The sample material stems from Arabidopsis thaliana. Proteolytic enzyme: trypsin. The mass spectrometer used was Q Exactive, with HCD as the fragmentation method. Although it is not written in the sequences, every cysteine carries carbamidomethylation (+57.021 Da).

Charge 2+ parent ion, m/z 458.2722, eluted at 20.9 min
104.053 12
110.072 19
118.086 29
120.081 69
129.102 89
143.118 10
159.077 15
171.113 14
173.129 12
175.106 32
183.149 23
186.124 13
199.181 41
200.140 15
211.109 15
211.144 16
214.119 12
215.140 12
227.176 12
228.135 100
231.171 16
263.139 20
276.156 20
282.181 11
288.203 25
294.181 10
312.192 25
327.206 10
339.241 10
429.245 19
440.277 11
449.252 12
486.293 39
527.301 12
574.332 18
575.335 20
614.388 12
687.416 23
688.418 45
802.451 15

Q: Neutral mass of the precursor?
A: By the relation M = (m/z − 1.00728) × 2, M is 914.530 Da.

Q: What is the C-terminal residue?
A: Valine (V)

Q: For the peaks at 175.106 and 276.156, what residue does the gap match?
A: The interval measures 101.050 and matches threonine (T), residue mass 101.048.

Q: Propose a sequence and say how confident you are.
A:
- LGMKPITGV 0.99

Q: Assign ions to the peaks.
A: y1 = 118.086, y2 = 175.106, y3 = 276.156, y5 = 486.293, y6 = 614.388, y8 = 802.451, b2 = 171.113, b5 = 527.301, a2 = 143.118, PIT-H2O internal = 294.181, PIT internal = 312.192, KPI internal = 339.241, M immonium = 104.053

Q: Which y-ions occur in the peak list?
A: y1, y2, y3, y5, y6 and y8.